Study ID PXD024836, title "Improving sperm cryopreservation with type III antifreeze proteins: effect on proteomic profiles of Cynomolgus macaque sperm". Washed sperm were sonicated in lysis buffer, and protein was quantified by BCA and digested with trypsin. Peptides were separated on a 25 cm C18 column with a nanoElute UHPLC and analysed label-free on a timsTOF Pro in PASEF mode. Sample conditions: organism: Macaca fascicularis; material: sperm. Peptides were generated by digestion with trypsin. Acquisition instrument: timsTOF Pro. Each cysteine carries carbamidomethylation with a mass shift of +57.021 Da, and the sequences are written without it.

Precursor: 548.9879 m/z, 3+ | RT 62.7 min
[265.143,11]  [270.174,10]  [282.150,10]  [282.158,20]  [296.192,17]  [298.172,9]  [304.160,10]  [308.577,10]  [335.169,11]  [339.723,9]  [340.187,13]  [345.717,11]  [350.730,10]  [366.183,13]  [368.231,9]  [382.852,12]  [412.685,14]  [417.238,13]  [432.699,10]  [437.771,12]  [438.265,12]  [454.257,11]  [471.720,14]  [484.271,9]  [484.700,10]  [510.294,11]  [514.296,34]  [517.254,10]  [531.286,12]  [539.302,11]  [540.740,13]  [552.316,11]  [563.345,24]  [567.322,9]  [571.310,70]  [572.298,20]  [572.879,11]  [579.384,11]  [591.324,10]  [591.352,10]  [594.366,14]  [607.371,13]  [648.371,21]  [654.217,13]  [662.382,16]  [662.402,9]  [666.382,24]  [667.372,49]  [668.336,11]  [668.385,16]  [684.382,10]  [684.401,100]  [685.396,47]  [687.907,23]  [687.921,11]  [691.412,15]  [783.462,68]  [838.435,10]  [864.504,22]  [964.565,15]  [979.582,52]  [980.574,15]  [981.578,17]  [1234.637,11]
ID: VTAPPSLPVVIGPLER
Est. probability: 90%
Modified residues: none | Molecular formula: C76H129N19O21 | Precursor error: -11.6 ppm | Intensity explained: 40% | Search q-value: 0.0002 | Specificity: one end was not made by the enzyme
Assigned peaks:
m/z 304.160: y2 +ER
m/z 417.238: y3 +L
m/z 514.296: y4 +P
m/z 571.310: y5 +G
m/z 684.401: y6 +I
m/z 783.462: y7 +V
m/z 979.582: y9 +PV
m/z 666.382: b7
m/z 667.372: y6-NH3
m/z 648.371: b7-H2O
m/z 296.192: PVV internal
m/z 298.172: PSL internal